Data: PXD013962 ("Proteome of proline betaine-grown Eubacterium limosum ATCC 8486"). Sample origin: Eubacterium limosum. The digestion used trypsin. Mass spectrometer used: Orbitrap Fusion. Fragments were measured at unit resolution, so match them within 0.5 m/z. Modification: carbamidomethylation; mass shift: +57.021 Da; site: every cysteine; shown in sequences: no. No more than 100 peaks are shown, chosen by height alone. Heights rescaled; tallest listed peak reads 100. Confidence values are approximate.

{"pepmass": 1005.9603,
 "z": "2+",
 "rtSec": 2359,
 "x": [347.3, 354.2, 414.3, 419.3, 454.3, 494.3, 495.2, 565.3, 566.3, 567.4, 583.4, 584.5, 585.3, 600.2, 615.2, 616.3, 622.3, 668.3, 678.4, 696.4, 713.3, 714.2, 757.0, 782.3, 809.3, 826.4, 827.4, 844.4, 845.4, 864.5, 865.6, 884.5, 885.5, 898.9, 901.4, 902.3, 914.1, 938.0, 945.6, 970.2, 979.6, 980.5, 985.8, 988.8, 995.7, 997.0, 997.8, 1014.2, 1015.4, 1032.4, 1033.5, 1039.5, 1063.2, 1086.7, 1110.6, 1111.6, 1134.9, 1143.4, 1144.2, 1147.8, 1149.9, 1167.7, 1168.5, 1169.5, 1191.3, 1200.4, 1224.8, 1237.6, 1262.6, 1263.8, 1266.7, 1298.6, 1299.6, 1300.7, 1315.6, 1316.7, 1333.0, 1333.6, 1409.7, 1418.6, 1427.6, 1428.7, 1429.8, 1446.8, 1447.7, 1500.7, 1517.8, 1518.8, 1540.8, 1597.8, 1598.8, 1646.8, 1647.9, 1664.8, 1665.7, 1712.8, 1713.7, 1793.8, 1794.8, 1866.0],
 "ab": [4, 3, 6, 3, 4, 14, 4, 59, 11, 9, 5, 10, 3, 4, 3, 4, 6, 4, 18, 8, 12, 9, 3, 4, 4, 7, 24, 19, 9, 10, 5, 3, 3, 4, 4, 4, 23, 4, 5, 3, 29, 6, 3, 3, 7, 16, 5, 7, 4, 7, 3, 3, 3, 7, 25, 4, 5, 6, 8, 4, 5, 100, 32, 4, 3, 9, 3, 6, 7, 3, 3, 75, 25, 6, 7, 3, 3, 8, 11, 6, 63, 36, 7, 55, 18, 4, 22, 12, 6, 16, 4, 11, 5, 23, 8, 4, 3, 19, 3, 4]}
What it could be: {"AINDGLEMGMDDAIAFEAK": "99%"}
Chemical formula: C85H135N21O31S2
Theoretical neutral mass: 2009.9074 Da
Matched intensity: 80%
Bonds covered: 16 of 18
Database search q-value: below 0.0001
Measured neutral mass: 2009.906 Da
Peak labels: 347.3 y3, 494.3 y4, 565.3 y5, 678.4 y6, 864.5 y8, 979.6 y9, 1110.6 y10, 1167.7 y11, 1298.6 y12, 1427.6 y13, 1540.8 y14, 1597.8 y15, 1712.8 y16, 914.1 y17^2, 414.3 b4, 713.3 b7, 844.4 b8, 901.4 b9, 1032.4 b10, 1262.6 b12, 1333.6 b13, 1446.8 b14, 1517.8 b15, 1664.8 b16, 1793.8 b17, 1409.7 y13-18, 454.3 b5-17, 696.4 b7-17, 826.4 b8-18, 827.4 b8-17, 884.5 b9-17, 1315.6 b13-18, 1500.7 b15-17, 1646.8 b16-18, 584.5 b6 or y11^2, 997.0 precursor-18^2, 495.2 y4 13C, 845.4 b8 13C, 865.6 y8 13C, 980.5 y9 13C, 1033.5 b10 13C, 1111.6 y10 13C, 1168.5 y11 13C, 1299.6 y12 13C, 1316.7 b13-18 13C, 1428.7 y13 13C, 1447.7 b14 13C, 1518.8 b15 13C, 1598.8 y15 13C, 1647.9 b16-18 13C, 1665.7 b16 13C, 1713.7 y16 13C, 1794.8 b17 13C